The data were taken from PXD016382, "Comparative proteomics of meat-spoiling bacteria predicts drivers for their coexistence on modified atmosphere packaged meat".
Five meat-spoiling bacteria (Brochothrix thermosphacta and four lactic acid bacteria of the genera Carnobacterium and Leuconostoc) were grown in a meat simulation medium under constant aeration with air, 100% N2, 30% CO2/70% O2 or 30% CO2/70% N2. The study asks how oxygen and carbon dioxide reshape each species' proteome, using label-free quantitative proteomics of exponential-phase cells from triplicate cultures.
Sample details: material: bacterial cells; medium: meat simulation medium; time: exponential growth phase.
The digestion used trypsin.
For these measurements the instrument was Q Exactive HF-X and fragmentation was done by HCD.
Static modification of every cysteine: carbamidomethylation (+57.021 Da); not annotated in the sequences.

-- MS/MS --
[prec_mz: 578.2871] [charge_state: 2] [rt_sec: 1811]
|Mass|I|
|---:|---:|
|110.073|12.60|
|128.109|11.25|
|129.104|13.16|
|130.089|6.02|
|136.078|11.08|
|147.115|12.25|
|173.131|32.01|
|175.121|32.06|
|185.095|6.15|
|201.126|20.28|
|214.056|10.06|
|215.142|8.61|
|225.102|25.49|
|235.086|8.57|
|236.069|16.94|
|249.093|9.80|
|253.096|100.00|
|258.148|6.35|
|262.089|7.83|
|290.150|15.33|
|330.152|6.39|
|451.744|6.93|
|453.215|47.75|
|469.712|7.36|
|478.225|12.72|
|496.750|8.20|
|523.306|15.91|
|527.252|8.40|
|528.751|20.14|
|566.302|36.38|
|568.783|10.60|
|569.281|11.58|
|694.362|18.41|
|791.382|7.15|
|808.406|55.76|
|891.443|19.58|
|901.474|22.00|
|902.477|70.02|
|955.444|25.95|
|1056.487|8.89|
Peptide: VTM(ox)NQIYDR
How sure: 99%
Modifications: oxidation on M3
Error: +17.8 ppm
Bonds covered: 8 of 8
Protein: 6-phospho-beta-glucosidase (RAK27_03110, A0AAW9K2G9)
Measured neutral mass: 1154.560 Da
Order taken from the database: none
Peak assignments: 136.078 [imm Y] | 173.131 [a2] | 175.121 [y1] | 201.126 [b2] | 249.093 [int(TM(ox))] | 262.089 [int(M(ox)N)] | 290.150 [y2] | 330.152 [b3-H2O] | 453.215 [y3] | 469.712 [y7-NH3 2+] | 478.225 [y7 2+] | 496.750 [y8-CH4SO 2+] | 528.751 [y8 2+] | 566.302 [y4] | 569.281 [parent-H2O 2+] | 694.362 [y5] | 791.382 [y6-NH3] | 808.406 [y6] | 891.443 [y7-CH4SO] | 955.444 [y7] | 1056.487 [y8]